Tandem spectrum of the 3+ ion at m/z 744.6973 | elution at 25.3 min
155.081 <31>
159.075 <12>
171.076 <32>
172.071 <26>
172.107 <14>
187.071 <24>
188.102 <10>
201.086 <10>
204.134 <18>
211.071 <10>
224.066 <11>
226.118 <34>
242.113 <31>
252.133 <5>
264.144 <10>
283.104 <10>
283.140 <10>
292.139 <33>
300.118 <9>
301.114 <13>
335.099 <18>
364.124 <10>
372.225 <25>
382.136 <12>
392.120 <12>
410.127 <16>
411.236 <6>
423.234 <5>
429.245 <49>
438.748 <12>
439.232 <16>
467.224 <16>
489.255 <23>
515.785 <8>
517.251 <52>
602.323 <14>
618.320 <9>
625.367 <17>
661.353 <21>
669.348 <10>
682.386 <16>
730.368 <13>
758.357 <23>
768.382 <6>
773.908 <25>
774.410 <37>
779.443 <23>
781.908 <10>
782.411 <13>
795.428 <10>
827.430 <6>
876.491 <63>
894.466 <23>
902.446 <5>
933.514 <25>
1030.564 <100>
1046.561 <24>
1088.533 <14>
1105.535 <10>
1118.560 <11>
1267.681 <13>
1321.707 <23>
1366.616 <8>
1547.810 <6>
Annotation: 204.134 = y(2); 372.225 = y(4); 429.245 = y(5); 625.367 = y(7); 682.386 = y(8); 779.443 = y(9); 876.491 = y(10); 438.748 = y(10)++; 933.514 = y(11); 1030.564 = y(12); 515.785 = y(12)++; 1321.707 = y(15); 661.353 = y(15)++; 773.908 = y(18)++; 894.466 = y(21)++; 187.071 = b(2); 301.114 = b(3); 283.104 = b(3)-H2O; 159.075 = a(2); 155.081 = internal-PG; 171.076 = internal-P(+15.99)G; 172.071 = internal-NG; 201.086 = internal-SP(+15.99); 226.118 = internal-GAP; 242.113 = internal-P(+15.99)GA; 252.133 = internal-PGP; 283.140 = internal-GAPG; 292.139 = internal-PGH; 467.224 = internal-P(+15.99)GAPGA; 517.251 = internal-PGAPGH; 774.410 = y(18)++ M+1
Sequence: GENGSP(+15.99)GAPGAPGHPGPPGPVGPAGK, probability 40%; else GENGSPGAP(+15.99)GAPGHPGPPGPVGPAGK, probability 30%; else other, probability 30%
The site of the modification is ambiguous.

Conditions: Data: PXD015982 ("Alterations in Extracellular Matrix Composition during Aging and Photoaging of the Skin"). The sample analysed here came from Homo sapiens. The study examines how intrinsic aging and photoaging change the proteomic composition of the human dermal extracellular matrix. Skin from six donors in two groups (likely young and aged) was sampled at the hip, the inner arm (sun-protected) and the forearm (sun-exposed). Each sample was split into sequential cellular, soluble ECM and insoluble ECM fractions, which were analysed separately. Recorded for this sample: material: skin, inner arm (sun-protected); extract: insoluble ECM fraction (CNBr digest). The sample was digested using trypsin. The mass spectrometer used was LTQ Orbitrap Velos, with HCD as the fragmentation method.